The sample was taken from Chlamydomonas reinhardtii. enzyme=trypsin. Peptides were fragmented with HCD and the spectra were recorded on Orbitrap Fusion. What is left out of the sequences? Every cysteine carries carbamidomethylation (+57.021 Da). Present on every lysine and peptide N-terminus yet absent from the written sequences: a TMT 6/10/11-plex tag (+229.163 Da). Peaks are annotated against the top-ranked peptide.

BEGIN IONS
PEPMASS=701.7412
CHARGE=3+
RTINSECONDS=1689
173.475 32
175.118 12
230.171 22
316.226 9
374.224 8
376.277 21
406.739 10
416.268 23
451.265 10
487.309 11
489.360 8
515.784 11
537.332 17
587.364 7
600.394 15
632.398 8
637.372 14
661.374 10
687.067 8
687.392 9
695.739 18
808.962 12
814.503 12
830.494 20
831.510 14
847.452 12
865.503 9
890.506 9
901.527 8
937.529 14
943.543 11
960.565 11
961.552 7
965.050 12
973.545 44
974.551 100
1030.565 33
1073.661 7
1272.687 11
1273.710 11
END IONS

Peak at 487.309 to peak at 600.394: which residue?
The gap is 113.085, which matches leucine or isoleucine (L/I), residue mass 113.084.

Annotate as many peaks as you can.
  1030.565 b8
  416.268 y5++
  230.171 whole tag
  830.494 b6
  695.739 prec-H2O+++
  537.332 y7++
  600.394 b4
  637.372 y9++
  831.510 y5
  965.050 b14++
  808.962 y12++
  814.503 y5-NH3
  175.118 y1
  960.565 y6
  1273.710 y9
  487.309 b3
  943.543 y6-NH3
  1272.687 b10
  316.226 y3++
  865.503 y13++
  901.527 b7
  374.224 b2
  1073.661 y7

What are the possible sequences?
GSILTEAELEAEVKR
Match confidence: high
Alternative assignments: none

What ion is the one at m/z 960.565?
The peak at m/z 960.565 is assigned to y6, which represents the last 6 residues (EAEVKR), charge 1+.